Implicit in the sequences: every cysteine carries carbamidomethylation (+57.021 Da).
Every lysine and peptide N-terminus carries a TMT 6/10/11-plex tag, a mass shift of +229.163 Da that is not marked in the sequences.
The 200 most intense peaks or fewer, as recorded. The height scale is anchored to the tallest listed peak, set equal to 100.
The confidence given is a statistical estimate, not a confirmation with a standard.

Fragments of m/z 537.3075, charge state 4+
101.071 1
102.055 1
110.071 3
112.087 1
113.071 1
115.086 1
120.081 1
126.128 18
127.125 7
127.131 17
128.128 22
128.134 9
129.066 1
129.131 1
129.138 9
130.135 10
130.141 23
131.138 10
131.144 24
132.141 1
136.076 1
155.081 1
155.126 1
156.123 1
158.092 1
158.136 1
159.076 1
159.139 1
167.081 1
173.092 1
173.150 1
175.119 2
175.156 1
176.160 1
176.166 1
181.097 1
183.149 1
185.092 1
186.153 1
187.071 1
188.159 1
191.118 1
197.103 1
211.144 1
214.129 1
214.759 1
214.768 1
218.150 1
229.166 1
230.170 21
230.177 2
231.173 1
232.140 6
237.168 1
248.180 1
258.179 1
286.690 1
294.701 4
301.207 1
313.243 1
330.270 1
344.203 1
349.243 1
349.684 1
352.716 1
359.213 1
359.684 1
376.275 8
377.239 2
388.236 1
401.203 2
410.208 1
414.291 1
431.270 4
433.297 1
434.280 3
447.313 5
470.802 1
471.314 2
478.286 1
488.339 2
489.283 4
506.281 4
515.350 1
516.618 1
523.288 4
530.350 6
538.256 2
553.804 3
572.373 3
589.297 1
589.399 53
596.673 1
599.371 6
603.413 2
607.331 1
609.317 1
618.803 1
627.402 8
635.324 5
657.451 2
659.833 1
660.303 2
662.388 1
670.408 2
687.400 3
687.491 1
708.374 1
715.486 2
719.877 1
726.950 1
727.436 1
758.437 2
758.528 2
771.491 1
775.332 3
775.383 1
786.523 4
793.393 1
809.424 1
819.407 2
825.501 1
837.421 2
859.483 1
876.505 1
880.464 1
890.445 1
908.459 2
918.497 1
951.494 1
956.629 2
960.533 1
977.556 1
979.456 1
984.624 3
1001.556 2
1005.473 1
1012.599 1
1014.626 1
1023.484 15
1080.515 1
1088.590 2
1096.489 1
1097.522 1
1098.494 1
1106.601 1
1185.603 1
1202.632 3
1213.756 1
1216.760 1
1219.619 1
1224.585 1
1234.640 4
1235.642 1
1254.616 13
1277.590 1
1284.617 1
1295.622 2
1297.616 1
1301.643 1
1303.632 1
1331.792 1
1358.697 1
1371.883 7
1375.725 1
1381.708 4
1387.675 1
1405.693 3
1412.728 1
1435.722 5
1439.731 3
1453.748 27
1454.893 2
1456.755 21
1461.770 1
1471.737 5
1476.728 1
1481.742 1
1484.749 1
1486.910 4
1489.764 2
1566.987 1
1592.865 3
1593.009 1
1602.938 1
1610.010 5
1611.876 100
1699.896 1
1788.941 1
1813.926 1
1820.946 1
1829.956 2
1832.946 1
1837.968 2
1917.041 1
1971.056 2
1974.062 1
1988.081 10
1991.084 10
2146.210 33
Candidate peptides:
- EGEDN[Deamidated]SKRNPIAK	medium, 70%
Peak identities:
* 102.055 = imm(E)
* 112.087 = imm(R-NH3)
* 126.128 = tag reporter
* 127.125 = tag reporter
* 127.131 = tag reporter
* 128.128 = tag reporter
* 128.134 = tag reporter
* 129.131 = tag reporter
* 129.138 = tag reporter
* 130.135 = tag reporter
* 130.141 = tag reporter
* 131.138 = tag reporter
* 131.144 = tag reporter
* 132.141 = tag reporter isotope
* 230.170 = cleaved tag
* 231.173 = cleaved tag isotope
* 359.213 = b1
* 376.275 = y1
* 388.236 = a2
* 447.313 = y2
* 596.673 = y12^3+
* 657.451 = y4
* 660.303 = b4
* 771.491 = y5
* 775.332 = b5
* 1219.619 = b7
* 1358.697 = b8-NH3
* 1371.883 = y8
* 1375.725 = b8
* 1461.770 = a9
* 1486.910 = y9
* 1489.764 = b9
* 1699.896 = b11
* 2146.210 = precursor

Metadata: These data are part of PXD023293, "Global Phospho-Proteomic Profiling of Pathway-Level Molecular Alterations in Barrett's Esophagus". The sample was taken from Homo sapiens. Experimental condition: material: esophageal biopsy; multiplexed: Barrett's esophagus, paired adjacent normal and non-Barrett's control biopsies. Enzyme: trypsin. The measurements were made on Q Exactive HF-X. Multiply charged fragments may be listed at their singly charged m/z, since the data were charge-deconvoluted.